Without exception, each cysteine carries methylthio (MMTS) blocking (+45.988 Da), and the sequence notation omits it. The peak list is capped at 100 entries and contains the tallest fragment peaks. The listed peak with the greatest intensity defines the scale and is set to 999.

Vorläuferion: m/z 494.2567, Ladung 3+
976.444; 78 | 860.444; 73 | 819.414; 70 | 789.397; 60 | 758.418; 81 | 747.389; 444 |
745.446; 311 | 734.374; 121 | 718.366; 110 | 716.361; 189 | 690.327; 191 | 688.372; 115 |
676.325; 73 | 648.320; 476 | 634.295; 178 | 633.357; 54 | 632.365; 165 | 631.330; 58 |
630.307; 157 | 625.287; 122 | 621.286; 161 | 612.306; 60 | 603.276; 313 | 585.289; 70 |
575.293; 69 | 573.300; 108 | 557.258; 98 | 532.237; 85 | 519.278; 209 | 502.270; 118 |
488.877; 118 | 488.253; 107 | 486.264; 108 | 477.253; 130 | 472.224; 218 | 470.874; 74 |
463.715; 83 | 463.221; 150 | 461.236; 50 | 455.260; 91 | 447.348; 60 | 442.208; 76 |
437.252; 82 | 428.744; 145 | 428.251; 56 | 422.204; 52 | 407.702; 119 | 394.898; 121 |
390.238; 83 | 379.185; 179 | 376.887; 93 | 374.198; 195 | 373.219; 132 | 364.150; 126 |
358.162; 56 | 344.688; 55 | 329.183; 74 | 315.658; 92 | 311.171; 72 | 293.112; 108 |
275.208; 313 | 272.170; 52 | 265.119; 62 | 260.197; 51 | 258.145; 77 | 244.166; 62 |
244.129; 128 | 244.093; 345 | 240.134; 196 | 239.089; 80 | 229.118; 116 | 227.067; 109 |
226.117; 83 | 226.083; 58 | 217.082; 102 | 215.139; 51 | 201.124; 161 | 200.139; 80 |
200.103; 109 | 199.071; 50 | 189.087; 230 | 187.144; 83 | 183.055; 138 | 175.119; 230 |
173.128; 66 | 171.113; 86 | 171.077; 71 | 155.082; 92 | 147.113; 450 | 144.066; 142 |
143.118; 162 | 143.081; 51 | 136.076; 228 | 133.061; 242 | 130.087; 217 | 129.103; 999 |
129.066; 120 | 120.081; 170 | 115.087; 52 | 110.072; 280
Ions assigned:
m/z 129.103: y1-H2O+
m/z 648.320: y5+
m/z 147.113: y1+
m/z 747.389: y6+
m/z 275.208: y2+
m/z 603.276: b5-H2O+
m/z 136.076: immonium Y
m/z 130.087: y1-NH3+
m/z 519.278: y4+
m/z 240.134: b2-H2O+
m/z 374.198: y6++
m/z 716.361: b6-H2O+
m/z 621.286: b5+
m/z 630.307: y5-H2O+
m/z 364.150: YEA internal
m/z 734.374: b6+
m/z 488.253: prec-H2O+++
m/z 315.658: y5-H2O++
m/z 532.237: b4-H2O+
m/z 390.238: y3+
m/z 258.145: b2+
m/z 612.306: y10++
m/z 358.162: VEE internal
Candidate: EKYEAIVEEN(deam)KK 99%
Modifications: deamidation on N10
Calculated monoisotopic mass: 1479.7457 Da
Matched intensity: 38%
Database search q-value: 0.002
Taxon: Homo sapiens
Order taken from the database: E1-K2, Y3-A5

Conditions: Derived from Homo sapiens. Experimental condition: strain: HEK293T; material: cells (anti-FLAG immunoprecipitate); treatment: empty vector control; time: 48 h after transfection; extract: glycine eluate, trypsin digest. enzyme=trypsin. Acquisition: HCD on Q Exactive.